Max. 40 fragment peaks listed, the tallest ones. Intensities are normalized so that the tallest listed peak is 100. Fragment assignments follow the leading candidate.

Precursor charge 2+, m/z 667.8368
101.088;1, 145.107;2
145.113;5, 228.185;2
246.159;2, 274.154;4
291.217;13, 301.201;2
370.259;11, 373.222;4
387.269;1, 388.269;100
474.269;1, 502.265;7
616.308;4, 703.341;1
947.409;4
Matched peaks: a1 (246.16) | b1 (274.15) | y1 (291.22) | y2-18 (370.26) | b2 (373.22) | y2 (388.27) | a3 (474.27) | b3 (502.27) | b4 (616.31) | b5 (703.34) | b7 (947.41)
Peptide: [+144.1021]-EVENSEDPK[+144.1021] - 0.99
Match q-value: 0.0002 | From protein: Vinculin (VCL, P18206) | Position in protein: 770-778 | Taxon: Homo sapiens

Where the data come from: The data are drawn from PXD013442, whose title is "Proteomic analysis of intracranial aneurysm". This sample is of Homo sapiens origin. Sample conditions: material: brain vessel tissue; groups in itraq mix: control and three intracranial aneurysm subgroups (pooled). Proteolysis was carried out with trypsin. For these measurements the instrument was LTQ Orbitrap and fragmentation was done by HCD.